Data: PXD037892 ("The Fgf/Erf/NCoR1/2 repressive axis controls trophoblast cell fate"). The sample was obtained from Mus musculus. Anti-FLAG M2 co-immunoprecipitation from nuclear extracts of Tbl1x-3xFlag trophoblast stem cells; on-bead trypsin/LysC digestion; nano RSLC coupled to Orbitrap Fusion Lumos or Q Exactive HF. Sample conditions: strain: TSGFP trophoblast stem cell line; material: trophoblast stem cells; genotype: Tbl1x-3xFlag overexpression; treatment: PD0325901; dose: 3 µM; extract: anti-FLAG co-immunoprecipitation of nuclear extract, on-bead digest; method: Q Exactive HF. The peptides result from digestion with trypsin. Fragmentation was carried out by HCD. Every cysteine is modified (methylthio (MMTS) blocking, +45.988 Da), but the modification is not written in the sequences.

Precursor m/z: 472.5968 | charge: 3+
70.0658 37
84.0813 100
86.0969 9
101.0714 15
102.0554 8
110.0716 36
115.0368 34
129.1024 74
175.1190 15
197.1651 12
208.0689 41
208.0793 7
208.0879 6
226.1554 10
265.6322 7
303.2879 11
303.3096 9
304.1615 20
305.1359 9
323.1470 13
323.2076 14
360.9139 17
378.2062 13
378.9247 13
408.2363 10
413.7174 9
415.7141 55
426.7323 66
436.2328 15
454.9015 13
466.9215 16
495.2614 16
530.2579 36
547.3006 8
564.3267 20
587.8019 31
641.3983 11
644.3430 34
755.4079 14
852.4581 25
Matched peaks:
175.1190  y1 +R
304.1615  y2 +E
530.2579  y4 +PE
265.6322  y4++
755.4079  y6 +PK
378.2062  y6++
852.4581  y7 +P
426.7323  y7++
495.2614  y8++ +H
587.8019  y10++ +GQ
644.3430  y11++ +L
564.3267  b5
547.3006  b5-NH3
466.9215  p-NH3+++
226.1554  int PK
323.1470  int GQH
323.2076  int PPK
436.2328  int LGQH
70.0658  immonium P
84.0813  immonium K-NH3
86.0969  immonium L/I
101.0714  immonium Q
102.0554  immonium E
110.0716  immonium H
Best match: KLGQHPPKPEER
Est. probability: 99%
Mods: none | Chemical formula: C62H102N20O18 | Calculated monoisotopic mass: 1414.7681 Da | Precursor mass error: +0.3 ppm | Explained intensity: 64% | Cleavages seen: 8 of 11 | Protein match: Bromodomain PHD finger transcription factor (Bptf, A2A654) | Species: Mus musculus | Neutral mass: 1414.769 Da | Order not shown by the fragments: G3-Q4, P7-K8, P9-E10